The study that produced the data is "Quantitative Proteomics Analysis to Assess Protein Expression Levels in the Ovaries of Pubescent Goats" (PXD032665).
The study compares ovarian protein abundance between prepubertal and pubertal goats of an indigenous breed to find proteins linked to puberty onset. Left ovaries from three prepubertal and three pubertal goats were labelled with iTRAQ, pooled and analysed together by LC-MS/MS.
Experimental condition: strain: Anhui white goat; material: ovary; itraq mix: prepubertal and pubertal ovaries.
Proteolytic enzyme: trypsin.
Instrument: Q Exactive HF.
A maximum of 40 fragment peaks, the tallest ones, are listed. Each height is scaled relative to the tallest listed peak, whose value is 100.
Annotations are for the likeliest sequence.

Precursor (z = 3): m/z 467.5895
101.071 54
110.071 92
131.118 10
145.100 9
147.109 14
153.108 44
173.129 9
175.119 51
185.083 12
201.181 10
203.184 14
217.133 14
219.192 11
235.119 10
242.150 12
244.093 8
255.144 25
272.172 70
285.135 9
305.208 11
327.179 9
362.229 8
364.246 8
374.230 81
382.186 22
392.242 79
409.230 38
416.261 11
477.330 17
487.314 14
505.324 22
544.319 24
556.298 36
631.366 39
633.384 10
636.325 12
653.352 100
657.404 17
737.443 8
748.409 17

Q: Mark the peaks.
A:
* 175.119 = y(1)
* 272.172 = y(2)
* 409.230 = y(3)
* 556.298 = y(4)
* 653.352 = y(5)
* 327.179 = y(5) 2+
* 392.242 = b(1)
* 505.324 = b(2)
* 633.384 = b(3)
* 748.409 = b(4)
* 255.144 = y(2)-NH3
* 636.325 = y(5)-NH3
* 487.314 = b(2)-H2O
* 364.246 = a(1)
* 477.330 = a(2)
* 235.119 = int. HP
* 242.150 = int. LQ
* 244.093 = int. QD
* 285.135 = int. FH
* 382.186 = int. PFH
* 101.071 = imm Q
* 110.071 = imm H

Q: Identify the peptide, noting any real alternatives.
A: [iTRAQ8plex]-SLQDPFHPR 0.99

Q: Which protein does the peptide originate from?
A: Transcription elongation factor A like 4 (TCEAL4, A0A452G541), residues 192 to 200.

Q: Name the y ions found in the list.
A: y1, y2, y3, y4 and y5.

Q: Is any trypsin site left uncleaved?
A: It has none.

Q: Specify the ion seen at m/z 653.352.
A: The signal at m/z 653.352 corresponds to y(5), namely the last 5 residues (PFHPR), charge 1+.